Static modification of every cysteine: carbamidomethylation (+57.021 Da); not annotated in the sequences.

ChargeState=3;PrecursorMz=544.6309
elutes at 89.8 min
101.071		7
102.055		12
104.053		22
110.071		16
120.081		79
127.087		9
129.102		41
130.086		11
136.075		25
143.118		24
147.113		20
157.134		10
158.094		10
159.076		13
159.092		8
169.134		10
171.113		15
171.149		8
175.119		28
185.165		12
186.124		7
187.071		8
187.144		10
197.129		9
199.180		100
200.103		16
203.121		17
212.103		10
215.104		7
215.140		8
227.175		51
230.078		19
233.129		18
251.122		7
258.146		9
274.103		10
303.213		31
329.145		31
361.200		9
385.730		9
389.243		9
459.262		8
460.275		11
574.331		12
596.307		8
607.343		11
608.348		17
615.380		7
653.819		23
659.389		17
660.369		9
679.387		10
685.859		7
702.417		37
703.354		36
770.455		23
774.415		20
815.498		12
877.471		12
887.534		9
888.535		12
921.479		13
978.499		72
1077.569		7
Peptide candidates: {"LLVDNVGFDQLDKR": "very high"}
PTMs: none
Chemical formula: C72H118N20O23
Precursor mass error: +1.8 ppm
Measured neutral mass: 1630.871 Da
Marked peaks: 101.07: imm(Q) | 120.08: imm(F) | 158.09: y1-NH3 | 175.12: y1 | 199.18: a2 | 215.10: int. VD | 227.18: b2 | 230.08: int. DN | 303.21: y2 | 329.15: int. VDN | 596.31: y10²⁺ | 653.82: y11²⁺ | 659.39: y5 | 703.35: y12²⁺ | 774.42: y6 | 921.48: y7 | 978.50: y8 | 1077.57: y9

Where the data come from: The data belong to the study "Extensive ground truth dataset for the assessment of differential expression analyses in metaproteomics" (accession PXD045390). Digested with trypsin. Instrument used: Orbitrap Exploris 480. Fragmentation used: HCD.